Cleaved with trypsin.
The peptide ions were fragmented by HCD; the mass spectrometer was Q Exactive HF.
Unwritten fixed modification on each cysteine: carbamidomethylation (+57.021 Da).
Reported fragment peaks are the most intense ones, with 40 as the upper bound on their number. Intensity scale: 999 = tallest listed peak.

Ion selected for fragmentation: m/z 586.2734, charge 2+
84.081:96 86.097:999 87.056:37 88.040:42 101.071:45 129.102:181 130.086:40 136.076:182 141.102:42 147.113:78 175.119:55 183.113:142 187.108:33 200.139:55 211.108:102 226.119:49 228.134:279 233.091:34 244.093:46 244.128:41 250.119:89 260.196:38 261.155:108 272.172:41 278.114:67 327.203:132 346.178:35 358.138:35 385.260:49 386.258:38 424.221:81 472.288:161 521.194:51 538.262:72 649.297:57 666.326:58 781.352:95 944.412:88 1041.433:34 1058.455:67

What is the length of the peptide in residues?
A total of 9 residues.

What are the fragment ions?
imm(K-NH3) = 84.081, imm(L/I) = 86.097, imm(N) = 87.056, imm(D) = 88.040, imm(Q) = 101.071, y1-H2O = 129.102, y1-NH3 = 130.086, imm(Y) = 136.076, y1 = 147.113, a2 = 200.139, b2-NH3 = 211.108, b2 = 228.134, internal DQ = 244.093, y2-NH3 = 244.128, internal NY-CO = 250.119, y2 = 261.155, internal NY = 278.114, internal DQN = 358.138, y3 = 424.221, y4 = 538.262, y5-NH3 = 649.297, y5 = 666.326, y6 = 781.352, y7 = 944.412, y8-NH3 = 1041.433, y8 = 1058.455

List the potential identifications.
INYDQNYNK [99%]

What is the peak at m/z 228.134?
At m/z 228.134 the ion is b2, which denotes the first 2 residues (IN), charge 1+.

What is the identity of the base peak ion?
The signal at m/z 86.097 is annotated imm(L/I): the immonium ion of leucine or isoleucine.

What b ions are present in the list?
b2.

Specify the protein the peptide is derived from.
Parasite-infected erythrocyte surface protein (PF3D7_0103900, Q8I2A1), residues 384 to 392.